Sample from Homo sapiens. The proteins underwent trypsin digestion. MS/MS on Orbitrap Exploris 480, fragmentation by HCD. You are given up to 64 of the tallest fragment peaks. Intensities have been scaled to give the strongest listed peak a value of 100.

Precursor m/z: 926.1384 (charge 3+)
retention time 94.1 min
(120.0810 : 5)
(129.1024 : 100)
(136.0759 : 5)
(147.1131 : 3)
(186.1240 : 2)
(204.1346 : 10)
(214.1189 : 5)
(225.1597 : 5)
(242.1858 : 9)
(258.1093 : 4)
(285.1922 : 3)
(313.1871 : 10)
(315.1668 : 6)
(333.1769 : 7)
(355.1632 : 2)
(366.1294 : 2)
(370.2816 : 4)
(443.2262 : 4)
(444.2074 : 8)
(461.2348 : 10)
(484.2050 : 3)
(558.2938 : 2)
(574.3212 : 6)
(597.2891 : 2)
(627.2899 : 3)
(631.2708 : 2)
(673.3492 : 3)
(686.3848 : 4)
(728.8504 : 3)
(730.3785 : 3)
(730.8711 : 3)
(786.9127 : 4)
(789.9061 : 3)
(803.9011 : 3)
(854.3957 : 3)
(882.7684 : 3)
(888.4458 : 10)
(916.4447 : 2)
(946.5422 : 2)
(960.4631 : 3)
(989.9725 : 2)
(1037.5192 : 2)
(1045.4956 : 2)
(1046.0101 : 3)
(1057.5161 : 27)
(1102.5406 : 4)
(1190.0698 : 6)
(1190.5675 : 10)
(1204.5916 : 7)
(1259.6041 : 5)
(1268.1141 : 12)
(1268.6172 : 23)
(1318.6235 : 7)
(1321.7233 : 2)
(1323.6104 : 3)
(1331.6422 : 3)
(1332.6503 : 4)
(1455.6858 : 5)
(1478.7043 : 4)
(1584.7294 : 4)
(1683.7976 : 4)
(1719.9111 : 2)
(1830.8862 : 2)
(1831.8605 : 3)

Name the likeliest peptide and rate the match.
IKGVSSNLFFVEHNFPEQEIQEGK
P(correct): 99%

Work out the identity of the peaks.
Imm-F = 120.0810; y1-H2O = 129.1024; y1 = 147.1131; y2-H2O = 186.1240; y2 = 204.1346; b2-NH3 = 225.1597; b2 = 242.1858; internal EQ = 258.1093; internal KGV = 285.1922; y3-H2O = 315.1668; y3 = 333.1769; internal PEQ = 355.1632; y4-H2O = 443.2262; y4-NH3 = 444.2074; y4 = 461.2348; internal PEQE = 484.2050; y5 = 574.3212; internal PEQEI = 597.2891; b7 = 686.3848; b14^2+ = 786.9127; y23^3+ = 888.4458; b9 = 946.5422; y8 = 960.4631; b18^2+ = 1037.5192; y17^2+ = 1046.0101; y9 = 1057.5161; y20^2+ = 1190.0698; y20^2+ iso1 = 1190.5675; y10 = 1204.5916; y22-NH3^2+ = 1259.6041; y22^2+ = 1268.1141; y22^2+ iso1 = 1268.6172; y11 = 1318.6235; b12 = 1321.7233; y12 = 1455.6858; y13 = 1584.7294; y14 = 1683.7976; y15 = 1830.8862